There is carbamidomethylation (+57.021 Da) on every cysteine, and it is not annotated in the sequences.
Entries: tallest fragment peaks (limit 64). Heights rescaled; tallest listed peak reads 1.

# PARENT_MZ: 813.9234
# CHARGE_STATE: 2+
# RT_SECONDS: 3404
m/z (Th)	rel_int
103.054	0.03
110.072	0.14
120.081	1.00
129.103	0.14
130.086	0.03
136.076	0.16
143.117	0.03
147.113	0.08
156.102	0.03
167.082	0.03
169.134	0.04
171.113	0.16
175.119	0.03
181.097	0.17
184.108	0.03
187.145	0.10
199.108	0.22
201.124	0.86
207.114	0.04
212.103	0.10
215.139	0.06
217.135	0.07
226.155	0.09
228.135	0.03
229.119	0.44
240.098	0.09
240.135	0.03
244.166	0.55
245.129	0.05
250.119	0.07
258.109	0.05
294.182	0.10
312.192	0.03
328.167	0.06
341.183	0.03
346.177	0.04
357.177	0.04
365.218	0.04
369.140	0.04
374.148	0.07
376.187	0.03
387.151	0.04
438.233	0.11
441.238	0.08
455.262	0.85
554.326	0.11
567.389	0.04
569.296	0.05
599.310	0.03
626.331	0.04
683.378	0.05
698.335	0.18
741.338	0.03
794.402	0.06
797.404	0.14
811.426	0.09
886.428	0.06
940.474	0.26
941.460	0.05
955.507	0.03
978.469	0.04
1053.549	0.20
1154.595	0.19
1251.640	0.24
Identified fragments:
m/z 147.113: y1 +K
m/z 244.166: y2 +P
m/z 455.262: y4 +PN
m/z 554.326: y5 +V
m/z 683.378: y6 +E
m/z 811.426: y7 +Q
m/z 940.474: y8 +E
m/z 1053.549: y9 +I
m/z 1154.595: y10 +T
m/z 1251.640: y11 +P
m/z 626.331: y11^2
m/z 229.119: b2 +DI
m/z 376.187: b3 +F
m/z 129.103: y1-18
m/z 130.086: y1-17
m/z 226.155: y2-18
m/z 341.183: y3-17
m/z 438.233: y4-17
m/z 794.402: y7-17
m/z 569.296: y10-17^2
m/z 201.124: a2
m/z 171.113: internal PT-28
m/z 181.097: internal PT-18
m/z 184.108: internal PN-28
m/z 187.145: internal TI-28
m/z 199.108: internal PT
m/z 212.103: internal PN
m/z 215.139: internal TI
m/z 217.135: internal FP-28
m/z 240.098: internal EQ-18
m/z 245.129: internal FP
m/z 258.109: internal EQ
m/z 294.182: internal PTI-18
m/z 312.192: internal PTI
m/z 328.167: internal FPT-18
m/z 346.177: internal FPT
m/z 357.177: internal QEV
m/z 369.140: internal EQE-18
m/z 387.151: internal EQE
m/z 441.238: internal PTIE
m/z 698.335: internal PTIEQE
m/z 120.081: immonium F
Peptide matches:
#1 DIFPTIEQEVPNPK 99%
Error: +1.3 ppm; Intensity explained: 86%; Backbone bonds with an ion: 11 of 13; Precursor neutral mass: 1625.832 Da; Residues whose order the peaks leave open: D1-I2, P11-N12

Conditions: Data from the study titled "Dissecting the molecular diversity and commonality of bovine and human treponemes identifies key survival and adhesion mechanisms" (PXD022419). Recorded for this sample: organism: Treponema pedis; material: cell pellet. The proteins were cleaved with trypsin. The mass spectrometer used for acquisition was Q Exactive.